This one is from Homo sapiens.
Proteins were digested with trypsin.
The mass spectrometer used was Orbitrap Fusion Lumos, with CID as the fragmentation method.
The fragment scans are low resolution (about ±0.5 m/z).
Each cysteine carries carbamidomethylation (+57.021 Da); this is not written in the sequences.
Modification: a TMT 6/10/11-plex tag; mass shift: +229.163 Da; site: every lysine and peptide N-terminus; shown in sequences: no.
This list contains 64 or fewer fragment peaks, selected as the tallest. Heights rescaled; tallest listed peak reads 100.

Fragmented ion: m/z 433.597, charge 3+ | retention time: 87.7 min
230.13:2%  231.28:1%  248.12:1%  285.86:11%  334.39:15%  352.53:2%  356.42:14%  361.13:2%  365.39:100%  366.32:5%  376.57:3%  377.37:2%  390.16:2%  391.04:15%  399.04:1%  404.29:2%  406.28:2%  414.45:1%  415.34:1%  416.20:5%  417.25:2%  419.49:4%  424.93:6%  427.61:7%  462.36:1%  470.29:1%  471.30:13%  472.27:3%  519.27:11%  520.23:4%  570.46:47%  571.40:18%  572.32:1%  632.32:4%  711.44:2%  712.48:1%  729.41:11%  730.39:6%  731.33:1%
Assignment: AAVVPLGTWR
Assignment confidence: almost certain
Mods: only the fixed ones; Elemental formula: C58[13C]4H100N15[15N]O14; Calculated monoisotopic mass: 1297.7709 Da; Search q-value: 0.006; Protein match: 3-beta-hydroxysteroid-Delta(8),Delta(7)-isomerase (EBP, Q15125); Measured neutral mass: 1297.769 Da
Ion assignments:
285.86: b4++
334.39: b5++
356.42: y6-H2O++
365.39: y6++
391.04: b6++
419.49: b7++
427.61: p-H2O+++
471.30: b3+
472.27: b3+ M+1
519.27: y4+
520.23: y4+ M+1
570.46: b4+
571.40: b4+ M+1
632.32: y5+
729.41: y6+
730.39: y6+ M+1